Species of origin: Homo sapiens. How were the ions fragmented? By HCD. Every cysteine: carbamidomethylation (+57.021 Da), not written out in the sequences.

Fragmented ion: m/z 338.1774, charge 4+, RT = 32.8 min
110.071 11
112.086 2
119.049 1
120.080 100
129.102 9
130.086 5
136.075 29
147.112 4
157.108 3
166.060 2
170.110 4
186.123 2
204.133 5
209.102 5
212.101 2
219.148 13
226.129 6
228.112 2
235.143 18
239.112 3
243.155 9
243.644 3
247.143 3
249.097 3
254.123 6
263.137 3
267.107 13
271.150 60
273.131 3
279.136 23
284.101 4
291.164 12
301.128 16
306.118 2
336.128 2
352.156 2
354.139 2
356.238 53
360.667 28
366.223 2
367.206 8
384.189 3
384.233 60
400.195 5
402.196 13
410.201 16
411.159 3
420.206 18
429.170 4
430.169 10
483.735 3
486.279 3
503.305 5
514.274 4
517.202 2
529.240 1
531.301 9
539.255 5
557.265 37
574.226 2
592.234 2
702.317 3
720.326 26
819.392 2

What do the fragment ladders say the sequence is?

The precursor's neutral mass is 1348.680 Da, given m/z 338.1774 and charge 4+.

y series | from C-terminus | start H2O + H+ (19.018):
y1 147.112: +128.094 = K
y2 204.133: +57.021 = G
y3 291.164: +87.031 = S
y4 420.206: +129.042 = E
y5 557.265: +137.059 = H
y6 720.326: +163.061 = Y
y7 819.392: +99.066 = V
From the last y ion to the whole peptide (MH+): 530.30 = a stretch of undetermined residues

The b ions, taken from the N-terminus, build up from a proton (1.007):
b2 271.150: +270.143 = maybe N + R; order not shown
b3 384.233: +113.083 = L/I
b4 531.301: +147.068 = F

So far the sequence reads (270.143 Da)LFVYHESGK, with masses in place of the unread parts. L is written for L/I.

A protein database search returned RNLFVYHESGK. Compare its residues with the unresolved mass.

The gap of 270.143 is RN, calculated 270.144.
The peptide's calculated mass is 1348.689 Da.

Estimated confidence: 99%
Explained peaks: 110.07 = imm H, 112.09 = imm R-NH3, 120.08 = imm F, 129.10 = y(1)-H2O, 130.09 = y(1)-NH3, 136.08 = imm Y, 147.11 = y(1), 186.12 = y(2)-H2O, 204.13 = y(2), 219.15 = FV-CO internal, 235.14 = VY-CO internal, 239.11 = HE-CO internal, 243.16 = a(2), 247.14 = FV internal, 249.10 = HE-H2O internal, 254.12 = b(2)-NH3, 263.14 = VY internal, 267.11 = HE internal, 271.15 = b(2), 273.13 = YH-CO internal, 279.14 = y(5)++, 291.16 = y(3), 301.13 = YH internal, 336.13 = HES-H2O internal, 352.16 = y(6)-NH3++, 354.14 = HES internal, 356.24 = a(3), 360.67 = y(6)++, 366.22 = b(3)-H2O, 367.21 = b(3)-NH3, 384.23 = b(3), 400.20 = VYH internal, 402.20 = y(4)-H2O, 410.20 = y(7)++, 411.16 = HESG internal, 420.21 = y(4), 430.17 = YHE internal, 483.74 = y(8)++, 503.31 = a(4), 514.27 = b(4)-NH3, 517.20 = YHES internal, 529.24 = VYHE internal, 531.30 = b(4), 539.26 = y(5)-H2O, 557.27 = y(5), 702.32 = y(6)-H2O, 720.33 = y(6), 819.39 = y(7)